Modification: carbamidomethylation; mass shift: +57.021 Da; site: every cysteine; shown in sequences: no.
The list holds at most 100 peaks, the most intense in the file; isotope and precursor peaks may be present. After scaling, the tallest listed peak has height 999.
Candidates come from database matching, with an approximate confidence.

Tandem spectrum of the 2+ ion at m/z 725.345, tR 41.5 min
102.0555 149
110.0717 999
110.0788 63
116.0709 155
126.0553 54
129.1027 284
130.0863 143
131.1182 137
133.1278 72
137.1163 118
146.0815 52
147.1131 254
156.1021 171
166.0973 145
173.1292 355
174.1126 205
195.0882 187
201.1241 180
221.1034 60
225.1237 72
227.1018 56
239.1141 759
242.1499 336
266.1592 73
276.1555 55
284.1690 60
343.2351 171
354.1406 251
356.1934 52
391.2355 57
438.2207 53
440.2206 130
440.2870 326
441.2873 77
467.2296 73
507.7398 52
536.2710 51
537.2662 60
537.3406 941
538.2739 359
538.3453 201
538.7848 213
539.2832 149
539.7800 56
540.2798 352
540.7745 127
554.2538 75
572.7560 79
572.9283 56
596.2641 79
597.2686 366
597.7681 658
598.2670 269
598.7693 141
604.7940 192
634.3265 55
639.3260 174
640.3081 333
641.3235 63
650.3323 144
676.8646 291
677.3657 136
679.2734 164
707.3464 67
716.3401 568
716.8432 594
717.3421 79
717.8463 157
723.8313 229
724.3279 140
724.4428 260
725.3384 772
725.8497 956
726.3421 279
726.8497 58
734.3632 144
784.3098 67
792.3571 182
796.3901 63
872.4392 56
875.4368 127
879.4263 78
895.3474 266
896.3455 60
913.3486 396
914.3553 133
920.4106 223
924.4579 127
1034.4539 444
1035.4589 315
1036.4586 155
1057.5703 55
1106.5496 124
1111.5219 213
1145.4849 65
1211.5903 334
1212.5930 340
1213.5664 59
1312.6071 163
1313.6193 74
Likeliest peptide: HTSAEEEEPPPVK
Confidence in the match: almost certain, 99%
Modifications: none | Chemical formula: C62H96N16O24 | Theoretical neutral mass: 1448.6783 Da | Cleavages seen: 7 of 12 | Protein match: Histone-lysine N-methyltransferase NSD3 (NSD3, Q9BZ95) | Residues: 455-467 | Taxon: Homo sapiens | Residues whose order the peaks leave open: H1-T2, S3-E5, P11-V12
Fragment annotation: {"110.0717": "Imm-H", "537.3406": "y5", "239.1141": "b2", "716.8432": "prec-17^2", "716.3401": "prec-18^2", "913.3486": "b8", "1212.5930": "y11+i", "1211.5903": "y11", "440.2870": "y4", "129.1027": "y1-18", "895.3474": "b8-18", "147.1131": "y1", "538.3453": "y5+i", "343.2351": "y3", "102.0555": "Imm-E", "130.0863": "y1-17", "914.3553": "b8+i", "924.4579": "y8", "1106.5496": "y10-18", "717.3421": "prec-17^2+i", "441.2873": "y4+i", "784.3098": "b7", "221.1034": "b2-18", "896.3455": "b8-18+i", "391.2355": "internal PPPV", "227.1018": "internal EP"}

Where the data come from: The origin of the sample is Homo sapiens. Protease used: trypsin. Peptides were fragmented with HCD.